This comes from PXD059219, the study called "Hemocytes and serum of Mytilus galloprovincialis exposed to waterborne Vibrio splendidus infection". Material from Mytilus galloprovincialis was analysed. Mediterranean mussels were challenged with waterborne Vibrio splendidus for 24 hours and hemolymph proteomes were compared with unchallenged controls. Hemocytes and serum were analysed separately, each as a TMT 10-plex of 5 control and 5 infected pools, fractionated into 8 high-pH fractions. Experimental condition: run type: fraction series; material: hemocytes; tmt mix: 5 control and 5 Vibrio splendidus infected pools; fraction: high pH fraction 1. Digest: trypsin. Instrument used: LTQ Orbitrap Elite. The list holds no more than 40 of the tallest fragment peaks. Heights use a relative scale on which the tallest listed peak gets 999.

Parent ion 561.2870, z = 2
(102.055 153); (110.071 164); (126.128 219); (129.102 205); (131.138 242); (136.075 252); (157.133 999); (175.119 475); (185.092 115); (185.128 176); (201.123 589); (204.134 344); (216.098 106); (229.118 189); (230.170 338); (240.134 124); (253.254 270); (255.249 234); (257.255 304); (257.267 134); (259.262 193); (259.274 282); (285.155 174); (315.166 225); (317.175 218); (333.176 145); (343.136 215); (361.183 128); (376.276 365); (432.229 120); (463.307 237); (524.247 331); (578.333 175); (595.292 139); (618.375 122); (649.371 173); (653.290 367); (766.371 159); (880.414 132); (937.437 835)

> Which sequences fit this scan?
AIGNIEYADR
Match confidence: 0.90
Lower-ranked matches: n/a

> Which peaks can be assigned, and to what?
102.06 imm. E, 136.08 imm. Y, 157.13 a2, 175.12 y1, 185.13 b2, 285.16 IGN internal, 361.18 y3, 524.25 y4, 653.29 y5, 766.37 y6, 880.41 y7, 937.44 y8

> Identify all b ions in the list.
b2.

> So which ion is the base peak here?
The peak at m/z 157.133 is a2: the first 2 residues (AI), charge 1+, minus CO.

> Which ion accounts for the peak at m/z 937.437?
You are looking at y8 at m/z 937.437, which corresponds to the last 8 residues (GNIEYADR), charge 1+.

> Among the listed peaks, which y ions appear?
y1, y3, y4, y5, y6, y7 and y8.